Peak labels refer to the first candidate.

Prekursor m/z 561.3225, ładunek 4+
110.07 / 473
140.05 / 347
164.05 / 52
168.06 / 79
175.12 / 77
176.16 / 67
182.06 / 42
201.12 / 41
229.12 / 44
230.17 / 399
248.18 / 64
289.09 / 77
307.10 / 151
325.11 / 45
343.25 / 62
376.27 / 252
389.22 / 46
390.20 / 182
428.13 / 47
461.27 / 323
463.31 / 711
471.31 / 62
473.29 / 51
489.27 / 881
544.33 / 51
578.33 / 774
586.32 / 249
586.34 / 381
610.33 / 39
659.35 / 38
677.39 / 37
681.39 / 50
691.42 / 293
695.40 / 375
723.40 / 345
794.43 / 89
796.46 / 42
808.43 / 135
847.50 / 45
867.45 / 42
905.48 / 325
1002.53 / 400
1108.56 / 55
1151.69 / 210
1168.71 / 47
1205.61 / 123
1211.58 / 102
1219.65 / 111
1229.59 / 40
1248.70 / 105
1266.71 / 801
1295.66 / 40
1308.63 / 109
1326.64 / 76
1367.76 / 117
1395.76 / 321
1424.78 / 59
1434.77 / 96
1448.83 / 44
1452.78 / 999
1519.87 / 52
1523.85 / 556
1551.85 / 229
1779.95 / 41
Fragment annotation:
* 110.07 = imm(H)
* 201.12 = internal-ID-CO
* 229.12 = internal-ID
* 230.17 = tag ion
* 343.25 = b1
* 376.27 = y1
* 463.31 = y2
* 471.31 = b2
* 473.29 = internal-K(+229.16)D
* 544.33 = internal-AK(+229.16)D
* 578.33 = y3
* 586.34 = b3
* 659.35 = internal-K(+229.16)DEG
* 681.39 = internal-DHAK(+229.16)
* 691.42 = y4
* 695.40 = a4
* 723.40 = b4
* 794.43 = b5
* 847.50 = y6
* 1151.69 = b6
* 1248.70 = b7-H2O
* 1266.71 = b7
* 1367.76 = a8
* 1395.76 = b8
* 1424.78 = a9
* 1434.77 = b9-H2O
* 1448.83 = y9
* 1452.78 = b9
* 1519.87 = y10
* 1523.85 = a10
* 1551.85 = b10
* 1779.95 = b12
Peptide call: (+229.16)-LQDHAK(+229.16)DEGVIDSK(+229.16)
Conf.: near certain, 99%
Modified residues: a TMT 6/10/11-plex tag on the N-terminus, a TMT 6/10/11-plex tag on K6 and a TMT 6/10/11-plex tag on K14
Molecular formula: C89[13C]12H167N22[15N]3O31
Theoretical neutral mass: 2241.2573 Da
Error: +1.6 ppm
Matched intensity: 65%
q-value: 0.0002
Protein match: Uncharacterized protein (NEMVEDRAFT_v1g238452, A7RI49)
Residues: 12-25
Observed mass: 2241.261 Da

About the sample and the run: The sample derives from Nematostella vectensis. The sample: material: decellularized mesoglea (extracellular matrix). For digestion, trypsin was used. Spectra from Q Exactive.